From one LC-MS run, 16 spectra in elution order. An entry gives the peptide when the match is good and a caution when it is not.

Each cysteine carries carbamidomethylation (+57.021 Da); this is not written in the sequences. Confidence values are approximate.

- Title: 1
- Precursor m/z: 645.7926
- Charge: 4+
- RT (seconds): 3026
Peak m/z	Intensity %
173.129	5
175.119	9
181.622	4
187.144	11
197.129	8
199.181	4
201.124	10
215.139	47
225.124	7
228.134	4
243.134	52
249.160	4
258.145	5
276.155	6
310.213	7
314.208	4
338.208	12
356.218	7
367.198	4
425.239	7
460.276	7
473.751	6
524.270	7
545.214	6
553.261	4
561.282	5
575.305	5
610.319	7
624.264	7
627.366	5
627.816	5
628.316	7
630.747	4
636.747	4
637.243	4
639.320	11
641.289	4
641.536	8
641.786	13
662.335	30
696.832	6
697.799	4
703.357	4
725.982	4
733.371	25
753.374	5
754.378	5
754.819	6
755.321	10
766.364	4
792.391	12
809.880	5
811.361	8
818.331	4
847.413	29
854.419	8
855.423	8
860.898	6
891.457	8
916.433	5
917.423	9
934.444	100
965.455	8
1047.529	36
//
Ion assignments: no ion series assigned
Candidate: not identified

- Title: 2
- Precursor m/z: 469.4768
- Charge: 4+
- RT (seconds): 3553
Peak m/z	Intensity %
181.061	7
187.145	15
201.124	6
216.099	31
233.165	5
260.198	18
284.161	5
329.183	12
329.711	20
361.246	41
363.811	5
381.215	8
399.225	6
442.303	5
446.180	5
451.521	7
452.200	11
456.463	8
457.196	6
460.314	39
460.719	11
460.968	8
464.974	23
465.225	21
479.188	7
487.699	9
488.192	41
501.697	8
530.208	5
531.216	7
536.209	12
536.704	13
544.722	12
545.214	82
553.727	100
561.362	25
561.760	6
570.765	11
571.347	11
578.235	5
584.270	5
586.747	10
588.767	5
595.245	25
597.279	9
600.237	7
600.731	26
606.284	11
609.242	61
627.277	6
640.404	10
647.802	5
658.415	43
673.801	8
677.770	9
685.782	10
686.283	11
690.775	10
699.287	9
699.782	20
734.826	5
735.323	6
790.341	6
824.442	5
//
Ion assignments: b2 = 216.10; y2 = 260.20; b3 = 329.18; y6 2+ = 329.71; y3 = 361.25; internal-PTVT = 399.23; y4-H2O = 442.30; y4 = 460.31; precursor-H2O 4+ = 464.97; precursor-NH3 4+ = 465.23; y5 = 561.36; y10-H2O 2+ = 561.76; y10 2+ = 570.77; y11-H2O 2+ = 597.28; y11 2+ = 606.28; y6-H2O = 640.40; y12-H2O 2+ = 647.80; y6 = 658.42
Candidate: SQIFSTASDNQPTVTIK with a calcium ion in place of two protons (+37.947 Da) (unlocalised)
Reliability: 90%
Alternative assignments: none

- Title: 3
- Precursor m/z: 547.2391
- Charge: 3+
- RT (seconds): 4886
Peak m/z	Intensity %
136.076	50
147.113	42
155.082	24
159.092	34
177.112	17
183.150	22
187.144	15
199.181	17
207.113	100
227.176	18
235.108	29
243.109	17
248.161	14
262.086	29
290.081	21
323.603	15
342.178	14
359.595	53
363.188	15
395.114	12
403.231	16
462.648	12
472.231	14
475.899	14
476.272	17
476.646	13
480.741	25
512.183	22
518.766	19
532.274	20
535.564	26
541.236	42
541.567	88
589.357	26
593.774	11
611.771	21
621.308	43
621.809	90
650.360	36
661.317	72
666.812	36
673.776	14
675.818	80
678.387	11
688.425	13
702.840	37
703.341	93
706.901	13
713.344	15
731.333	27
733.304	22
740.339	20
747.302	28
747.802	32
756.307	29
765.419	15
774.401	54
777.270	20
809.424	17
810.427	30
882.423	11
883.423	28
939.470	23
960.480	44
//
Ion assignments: no ion series assigned
Candidate: no peptide assigned

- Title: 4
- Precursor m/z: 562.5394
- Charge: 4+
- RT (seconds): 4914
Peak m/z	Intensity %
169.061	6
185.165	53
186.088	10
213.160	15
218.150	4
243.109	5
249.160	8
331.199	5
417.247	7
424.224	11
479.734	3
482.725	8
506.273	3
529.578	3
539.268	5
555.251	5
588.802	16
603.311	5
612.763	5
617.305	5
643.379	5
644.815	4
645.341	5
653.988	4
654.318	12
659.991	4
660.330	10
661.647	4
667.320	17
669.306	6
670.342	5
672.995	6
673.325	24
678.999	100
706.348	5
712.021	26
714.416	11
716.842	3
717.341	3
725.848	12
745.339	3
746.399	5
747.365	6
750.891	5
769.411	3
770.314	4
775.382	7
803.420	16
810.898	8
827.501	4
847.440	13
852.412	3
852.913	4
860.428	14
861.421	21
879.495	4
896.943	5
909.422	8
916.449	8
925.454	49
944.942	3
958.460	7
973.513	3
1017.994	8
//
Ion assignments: a2 = 185.17; b2 = 213.16; y2 = 218.15; internal-GQG = 243.11; y4 = 417.25; y10 2+ = 479.73; y6 = 603.31; y12 2+ = 612.76; y7 = 660.33; y13 2+ = 669.31; y14-H2O 2+ = 716.84; y14-NH3 2+ = 717.34; y14 2+ = 725.85; y8 = 747.37; y15 2+ = 775.38; y16 2+ = 810.90; y17-H2O 2+ = 852.41; y17-NH3 2+ = 852.91; y18 2+ = 896.94; y19-H2O 2+ = 916.45; y19 2+ = 925.45; y10 = 958.46; y21 2+ = 1017.99
Candidate: LVGQGATAVLLDLPNSGGEAQAK + a calcium ion in place of two protons (+37.947 Da) (site open)
Reliability: 90%
Alternative assignments: none

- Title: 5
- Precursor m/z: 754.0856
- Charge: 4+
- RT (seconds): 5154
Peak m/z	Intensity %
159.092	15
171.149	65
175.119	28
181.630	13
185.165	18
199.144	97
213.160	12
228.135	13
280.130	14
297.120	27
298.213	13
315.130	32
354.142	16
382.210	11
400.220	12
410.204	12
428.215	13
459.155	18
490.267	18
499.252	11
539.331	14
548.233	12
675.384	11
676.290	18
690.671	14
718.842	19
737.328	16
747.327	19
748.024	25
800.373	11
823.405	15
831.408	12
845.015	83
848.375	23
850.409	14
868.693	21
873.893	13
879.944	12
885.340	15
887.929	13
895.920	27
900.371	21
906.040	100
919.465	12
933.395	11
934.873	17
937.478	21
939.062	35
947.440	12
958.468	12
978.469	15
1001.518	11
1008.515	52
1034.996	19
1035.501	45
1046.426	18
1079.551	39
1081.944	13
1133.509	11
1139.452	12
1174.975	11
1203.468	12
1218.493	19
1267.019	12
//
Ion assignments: a2 = 171.15; y1 = 175.12; b2 = 199.14; b3 = 298.21; internal-VTAQ = 400.22; y4 = 548.23; y5 = 676.29; y6 = 747.33; y7 = 848.38; y8 = 947.44; y10 = 1133.51
Candidate: VVVPTIEEAEADEFPTDGEVTAQEEDR and a calcium ion in place of two protons (+37.947 Da), position not fixed by the fragments
Reliability: 40%
Alternative assignments: none

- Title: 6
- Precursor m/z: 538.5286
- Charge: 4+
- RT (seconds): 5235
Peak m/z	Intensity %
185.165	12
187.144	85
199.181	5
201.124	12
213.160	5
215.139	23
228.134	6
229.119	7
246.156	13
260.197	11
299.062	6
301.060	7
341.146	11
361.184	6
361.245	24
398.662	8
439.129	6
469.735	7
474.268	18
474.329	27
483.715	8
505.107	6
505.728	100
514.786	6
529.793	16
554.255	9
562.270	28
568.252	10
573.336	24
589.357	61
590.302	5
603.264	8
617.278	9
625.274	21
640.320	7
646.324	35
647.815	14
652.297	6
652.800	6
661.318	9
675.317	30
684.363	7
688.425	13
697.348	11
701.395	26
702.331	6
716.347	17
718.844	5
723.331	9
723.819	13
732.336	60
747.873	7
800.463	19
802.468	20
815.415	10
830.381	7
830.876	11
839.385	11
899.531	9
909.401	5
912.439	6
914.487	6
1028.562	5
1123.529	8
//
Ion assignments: a2 = 187.14; b2 = 215.14; y2 = 260.20; internal-PEN = 341.15; y3 = 361.25; y4 = 474.33; y9 2+ = 514.79; y5 = 589.36; y11 2+ = 647.82; y6 = 688.43; y12 2+ = 697.35; y13 2+ = 747.87; y7 = 802.47; y16 2+ = 912.44; y8-NH3 = 914.49; y9 = 1028.56; b10 = 1123.53
Candidate: TILSNQTVDIPENVDITLK, carrying a calcium ion in place of two protons (+37.947 Da) at an undetermined site
Reliability: 90%
Alternative assignments: none

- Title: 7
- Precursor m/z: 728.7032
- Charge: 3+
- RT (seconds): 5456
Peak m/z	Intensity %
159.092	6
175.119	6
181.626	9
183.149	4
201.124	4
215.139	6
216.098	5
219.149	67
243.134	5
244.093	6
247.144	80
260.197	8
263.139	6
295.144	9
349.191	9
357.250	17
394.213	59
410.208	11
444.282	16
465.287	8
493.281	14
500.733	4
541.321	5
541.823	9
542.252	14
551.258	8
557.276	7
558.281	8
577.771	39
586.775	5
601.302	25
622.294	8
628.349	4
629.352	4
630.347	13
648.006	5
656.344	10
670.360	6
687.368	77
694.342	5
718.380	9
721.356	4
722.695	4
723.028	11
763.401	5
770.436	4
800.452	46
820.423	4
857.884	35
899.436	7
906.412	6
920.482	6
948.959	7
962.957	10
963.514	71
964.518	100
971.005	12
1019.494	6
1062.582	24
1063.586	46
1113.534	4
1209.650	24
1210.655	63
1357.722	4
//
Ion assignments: no ion series assigned
Candidate: unidentified

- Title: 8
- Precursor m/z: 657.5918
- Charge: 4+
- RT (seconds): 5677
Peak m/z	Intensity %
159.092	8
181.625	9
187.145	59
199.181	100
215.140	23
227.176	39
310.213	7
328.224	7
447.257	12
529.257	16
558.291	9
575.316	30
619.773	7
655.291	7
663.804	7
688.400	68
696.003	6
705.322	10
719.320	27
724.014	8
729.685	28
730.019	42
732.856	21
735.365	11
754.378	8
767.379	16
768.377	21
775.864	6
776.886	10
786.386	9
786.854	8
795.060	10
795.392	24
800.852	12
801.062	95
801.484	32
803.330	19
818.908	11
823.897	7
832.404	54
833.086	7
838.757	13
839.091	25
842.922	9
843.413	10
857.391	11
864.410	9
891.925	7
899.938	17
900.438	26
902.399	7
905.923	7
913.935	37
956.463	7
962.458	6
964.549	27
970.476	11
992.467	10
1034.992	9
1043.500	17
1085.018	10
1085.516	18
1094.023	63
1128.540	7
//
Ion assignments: a2 = 199.18; b2 = 227.18; b3-H2O = 310.21; b3 = 328.22; y4 = 447.26; y5-NH3 = 558.29; y5 = 575.32; y6 = 688.40; y7 = 801.48; y15-NH3 2+ = 891.93; y15 2+ = 900.44; y8 = 964.55; y18-NH3 2+ = 1034.99; y18 2+ = 1043.50; y19-H2O 2+ = 1085.02; y19-NH3 2+ = 1085.52; y19 2+ = 1094.02
Candidate: IITITGTQDQIQNAQYLLQNSVK and a calcium ion in place of two protons (+37.947 Da), position not fixed by the fragments
Reliability: 40%
Alternative assignments: none

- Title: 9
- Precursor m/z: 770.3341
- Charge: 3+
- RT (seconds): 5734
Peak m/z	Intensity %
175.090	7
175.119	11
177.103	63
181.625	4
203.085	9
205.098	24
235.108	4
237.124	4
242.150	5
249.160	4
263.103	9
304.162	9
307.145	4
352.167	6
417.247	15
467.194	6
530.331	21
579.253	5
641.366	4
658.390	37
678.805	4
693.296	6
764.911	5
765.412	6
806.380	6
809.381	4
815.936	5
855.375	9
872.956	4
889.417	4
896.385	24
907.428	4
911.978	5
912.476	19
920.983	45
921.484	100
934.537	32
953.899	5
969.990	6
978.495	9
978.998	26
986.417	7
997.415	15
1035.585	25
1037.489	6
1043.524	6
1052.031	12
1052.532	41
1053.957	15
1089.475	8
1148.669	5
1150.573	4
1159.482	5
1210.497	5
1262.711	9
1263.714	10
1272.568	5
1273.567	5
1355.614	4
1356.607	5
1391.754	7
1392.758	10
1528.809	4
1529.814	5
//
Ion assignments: a2 = 175.09; b2 = 203.09; y7 = 855.38; y15 2+ = 896.39; y16 2+ = 953.90; y8 = 986.42; y17 2+ = 997.42; y18 2+ = 1053.96; y19 2+ = 1089.48; b11 = 1210.50
Candidate: MALSDPSELDELMSEEAYEK + a sodium ion in place of a proton (+21.982 Da) (site open)
Reliability: 40%
Alternative assignments: none

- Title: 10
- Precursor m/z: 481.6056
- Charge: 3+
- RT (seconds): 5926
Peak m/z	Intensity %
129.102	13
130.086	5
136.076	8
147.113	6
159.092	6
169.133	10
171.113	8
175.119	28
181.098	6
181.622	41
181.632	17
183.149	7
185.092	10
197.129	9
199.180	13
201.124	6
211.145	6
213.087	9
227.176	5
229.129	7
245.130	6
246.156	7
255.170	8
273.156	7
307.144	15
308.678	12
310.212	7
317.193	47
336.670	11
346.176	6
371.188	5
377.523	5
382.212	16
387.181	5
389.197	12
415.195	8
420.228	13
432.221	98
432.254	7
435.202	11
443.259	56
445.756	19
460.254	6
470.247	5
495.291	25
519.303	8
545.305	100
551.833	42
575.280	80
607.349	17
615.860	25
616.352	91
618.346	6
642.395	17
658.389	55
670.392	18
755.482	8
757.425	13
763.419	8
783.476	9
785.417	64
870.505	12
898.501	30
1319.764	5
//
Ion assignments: no ion series assigned
Candidate: not identified

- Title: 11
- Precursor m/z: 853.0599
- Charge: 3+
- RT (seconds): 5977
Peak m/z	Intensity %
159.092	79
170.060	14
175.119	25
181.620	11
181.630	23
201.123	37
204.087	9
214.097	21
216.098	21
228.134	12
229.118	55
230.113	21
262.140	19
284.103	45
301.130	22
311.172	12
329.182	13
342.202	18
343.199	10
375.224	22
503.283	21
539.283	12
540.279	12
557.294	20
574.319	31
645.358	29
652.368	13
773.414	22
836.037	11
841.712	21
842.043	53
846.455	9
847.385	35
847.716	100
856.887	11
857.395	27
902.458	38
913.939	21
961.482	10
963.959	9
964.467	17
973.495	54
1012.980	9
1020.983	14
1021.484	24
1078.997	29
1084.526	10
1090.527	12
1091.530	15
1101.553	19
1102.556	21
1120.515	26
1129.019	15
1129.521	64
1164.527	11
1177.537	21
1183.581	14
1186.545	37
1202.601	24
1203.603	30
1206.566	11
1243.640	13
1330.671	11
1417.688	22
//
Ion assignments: W immonium = 159.09; b2-NH3 = 284.10; b2 = 301.13; internal-NTL-H2O = 311.17; internal-NTL = 329.18; y7 = 846.46; precursor-NH3 3+ = 847.39; precursor-NH3 3+ iso1 = 847.72; y15 2+ = 856.89; y8 = 961.48; y17 2+ = 963.96; y17 2+ iso1 = 964.47; y18 2+ = 1020.98; y18 2+ iso1 = 1021.48; y9 = 1090.53; y9 iso1 = 1091.53; y20-NH3 2+ = 1120.52; y20 2+ = 1129.02; y21-NH3 2+ = 1177.54; y10 = 1203.60
Candidate: WNTDNTLGTEIAIEDQICQGLK with a calcium ion in place of two protons (+37.947 Da); the site is not settled
Reliability: 40%
Alternative assignments: none

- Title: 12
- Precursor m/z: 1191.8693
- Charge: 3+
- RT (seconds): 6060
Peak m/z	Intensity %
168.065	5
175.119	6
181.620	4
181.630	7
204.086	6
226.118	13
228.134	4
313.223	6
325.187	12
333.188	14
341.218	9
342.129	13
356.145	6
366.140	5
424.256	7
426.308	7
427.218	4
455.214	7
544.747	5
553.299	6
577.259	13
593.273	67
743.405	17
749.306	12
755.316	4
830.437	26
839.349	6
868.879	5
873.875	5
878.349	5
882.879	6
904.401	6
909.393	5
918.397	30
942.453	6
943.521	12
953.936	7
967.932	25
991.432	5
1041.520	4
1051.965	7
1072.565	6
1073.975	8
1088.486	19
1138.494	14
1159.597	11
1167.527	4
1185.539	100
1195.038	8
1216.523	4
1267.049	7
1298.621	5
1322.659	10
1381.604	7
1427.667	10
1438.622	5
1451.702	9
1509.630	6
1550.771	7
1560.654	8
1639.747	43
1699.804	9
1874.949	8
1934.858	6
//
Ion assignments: y1 = 175.12; internal-GLG = 228.13; a4 = 313.22; y3 = 333.19; b4 = 341.22; internal-PDE = 342.13; internal-PDEI = 455.21; y10 2+ = 544.75; y5 = 577.26; y11 2+ = 593.27; y7 = 749.31; y8 = 878.35; y9 = 991.43; b10 = 1041.52; y10 = 1088.49; y11-H2O = 1167.53; y11 = 1185.54; y23 2+ = 1216.52; y24 2+ = 1267.05; y12 = 1298.62; y13 = 1427.67; y27 2+ = 1438.62; b14 = 1509.63; y29 2+ = 1560.65; y15 = 1639.75; b19 = 1934.86
Candidate: LGLGIDEDEVTAEEPSAAVPDEIPPLEGDEDASR + a calcium ion in place of two protons (+37.947 Da) (site open)
Reliability: 90%
Alternative assignments: none

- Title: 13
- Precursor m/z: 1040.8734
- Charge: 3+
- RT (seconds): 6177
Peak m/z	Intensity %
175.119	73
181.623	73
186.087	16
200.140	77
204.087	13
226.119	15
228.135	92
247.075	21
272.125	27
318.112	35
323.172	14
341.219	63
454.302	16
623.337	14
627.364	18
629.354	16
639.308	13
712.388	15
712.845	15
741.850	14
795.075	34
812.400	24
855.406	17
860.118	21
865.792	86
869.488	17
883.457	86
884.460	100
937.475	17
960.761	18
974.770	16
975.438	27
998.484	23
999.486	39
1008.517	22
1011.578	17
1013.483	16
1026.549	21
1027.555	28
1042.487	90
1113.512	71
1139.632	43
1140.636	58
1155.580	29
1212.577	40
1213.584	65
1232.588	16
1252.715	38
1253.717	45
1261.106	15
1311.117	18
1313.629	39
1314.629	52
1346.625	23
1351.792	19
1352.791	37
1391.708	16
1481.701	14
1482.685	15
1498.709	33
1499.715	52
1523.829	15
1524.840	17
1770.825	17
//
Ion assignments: a2 = 200.14; b2 = 228.14; internal-VGD = 272.13; b3 = 341.22; b4 = 454.30; y5 = 623.34; b6 = 712.39; y7 = 883.46; y8 = 998.48; b9 = 1026.55; y9 = 1113.51; b10 = 1139.63; b10 iso1 = 1140.64; y10 = 1212.58; b11 = 1252.72; b11 iso1 = 1253.72; y11 = 1313.63; y11 iso1 = 1314.63; b12 = 1351.79; y13 = 1498.71; y13 iso1 = 1499.72; b14 = 1523.83; b14 iso1 = 1524.84
Candidate: NIILEEGKEILVGDVGQTVDDPYT[+27.9949]TFVK
Reliability: 45%
Alternative assignments: NIILEEGKEILVGDVGQTVDDPYTT[+27.9949]FVK, probability 45%
Same sequence; the site is what is uncertain.

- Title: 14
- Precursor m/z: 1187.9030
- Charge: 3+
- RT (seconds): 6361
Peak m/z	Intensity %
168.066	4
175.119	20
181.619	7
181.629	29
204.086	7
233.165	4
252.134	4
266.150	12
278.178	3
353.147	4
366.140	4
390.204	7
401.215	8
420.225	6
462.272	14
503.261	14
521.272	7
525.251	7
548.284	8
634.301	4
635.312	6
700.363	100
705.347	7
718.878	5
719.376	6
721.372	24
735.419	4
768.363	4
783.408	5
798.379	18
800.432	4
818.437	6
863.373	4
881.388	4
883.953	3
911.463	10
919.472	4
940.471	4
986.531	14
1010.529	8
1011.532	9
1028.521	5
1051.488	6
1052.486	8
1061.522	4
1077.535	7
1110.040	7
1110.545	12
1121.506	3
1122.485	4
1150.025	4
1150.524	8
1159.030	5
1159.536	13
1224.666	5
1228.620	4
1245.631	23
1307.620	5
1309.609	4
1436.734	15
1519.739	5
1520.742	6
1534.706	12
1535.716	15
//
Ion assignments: y1 = 175.12; internal-PPG = 252.13; internal-PPA = 266.15; internal-PAPPG = 420.23; internal-PPAPV = 462.27; internal-PPGPAT = 521.27; b6 = 525.25; y6 = 700.36; y14-H3PO4 2+ = 718.88; y14-H3PO4 2+ iso1 = 719.38; b8 = 721.37; y7-H3PO4 = 783.41; b9 = 818.44; y7-H2O = 863.37; y7 = 881.39; b10 = 919.47; y9 = 1051.49; y9 iso1 = 1052.49; y21-H3PO4 2+ = 1061.52; b12 = 1077.54; y22-H3PO4 2+ = 1110.04; y22-H3PO4 2+ iso1 = 1110.55; y22-H2O 2+ = 1150.03; y22-NH3 2+ = 1150.52; y22 2+ = 1159.03; y22 2+ iso1 = 1159.54; y12-H3PO4 = 1224.67; b14 = 1245.63; y14-H3PO4 = 1436.73; y14 = 1534.71; y14 iso1 = 1535.72
Candidate: GAMPPAPVPTGTPAPPGPATMMPDGTLGLT[+79.9663]PPTTER
Reliability: 90%
Alternative assignments: none
Mods: phosphorylation on T30; Molecular formula: C152H246N39O51PS3; Calculated mass: 3560.6755 Da; Precursor mass error: +3.3 ppm; Bonds covered: 11 of 35

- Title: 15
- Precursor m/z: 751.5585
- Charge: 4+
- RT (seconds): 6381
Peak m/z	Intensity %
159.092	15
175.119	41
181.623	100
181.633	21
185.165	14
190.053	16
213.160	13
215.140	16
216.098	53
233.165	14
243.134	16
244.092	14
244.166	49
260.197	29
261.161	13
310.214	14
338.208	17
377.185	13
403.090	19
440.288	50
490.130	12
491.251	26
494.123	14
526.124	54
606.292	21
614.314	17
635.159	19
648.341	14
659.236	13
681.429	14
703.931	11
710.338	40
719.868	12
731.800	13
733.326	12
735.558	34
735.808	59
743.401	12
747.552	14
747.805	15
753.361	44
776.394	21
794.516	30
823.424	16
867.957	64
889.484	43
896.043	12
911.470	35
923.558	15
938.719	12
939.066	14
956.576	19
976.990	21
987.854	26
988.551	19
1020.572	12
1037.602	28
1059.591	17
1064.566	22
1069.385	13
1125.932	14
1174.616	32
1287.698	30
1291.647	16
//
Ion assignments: y2 = 260.20; y6 2+ = 377.19; y5 = 606.29; precursor-CH4SO 4+ = 735.56; precursor-CH4SO 4+ iso1 = 735.81; y6 = 753.36; y14 2+ = 867.96; y15 2+ = 911.47; y16 2+ = 976.99; b16 2+ = 987.85; b17 2+ = 1069.39; b18 2+ = 1125.93
Candidate: MEDS[+79.9663]M[+15.9949]DMDMSPLRPQNYLFGCELK
Reliability: 30%
Alternative assignments: MEDS[+79.9663]MDM[+15.9949]DMSPLRPQNYLFGCELK, probability 30%; M[+15.9949]EDS[+79.9663]MDMDMSPLRPQNYLFGCELK, probability 20%
Same sequence; the site is what is uncertain.

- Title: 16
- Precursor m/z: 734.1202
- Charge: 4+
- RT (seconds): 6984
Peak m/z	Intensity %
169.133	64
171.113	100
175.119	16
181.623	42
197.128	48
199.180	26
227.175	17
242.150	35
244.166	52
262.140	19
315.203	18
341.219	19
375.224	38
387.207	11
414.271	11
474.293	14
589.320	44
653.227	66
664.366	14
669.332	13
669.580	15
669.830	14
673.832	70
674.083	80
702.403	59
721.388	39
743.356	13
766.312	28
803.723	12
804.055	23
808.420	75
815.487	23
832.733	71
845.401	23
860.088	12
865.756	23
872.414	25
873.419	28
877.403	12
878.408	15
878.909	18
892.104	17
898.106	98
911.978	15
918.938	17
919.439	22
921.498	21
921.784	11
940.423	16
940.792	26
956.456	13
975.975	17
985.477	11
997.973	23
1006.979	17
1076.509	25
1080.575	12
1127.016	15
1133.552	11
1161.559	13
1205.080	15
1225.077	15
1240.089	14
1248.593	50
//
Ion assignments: b2 = 171.11; b3 = 242.15; y2 = 244.17; y3 = 315.20; y4 = 414.27; y6 = 664.37; y27 4+ = 673.83; y27 4+ iso1 = 674.08; y7 = 721.39; y8 = 808.42; y17 2+ = 845.40; y18 2+ = 918.94; y18 2+ iso1 = 919.44; y9 = 921.50; y21 2+ = 1076.51; y23 2+ = 1161.56; y24 2+ = 1205.08; y25-NH3 2+ = 1240.09; y25 2+ = 1248.59
Candidate: LGAPVSSGLSDLFDLTSGVGTLSGSYVAPK with a potassium ion in place of a proton (+37.956 Da); the site is not settled
Reliability: 90%
Alternative assignments: none

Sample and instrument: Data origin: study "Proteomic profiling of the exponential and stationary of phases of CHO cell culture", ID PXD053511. The origin of the sample is Cricetulus griseus. Experimental condition: strain: CHO-K1GS (non-antibody producing); material: cell pellet; medium: CD FortiCHO with 4 mM L-glutamine; treatment: cycloheximide before harvest; dose: 100 µg/ml for 5 min; time: 96 h (exponential phase). Protease for the digest: trypsin. These are HCD spectra acquired on Orbitrap Eclipse.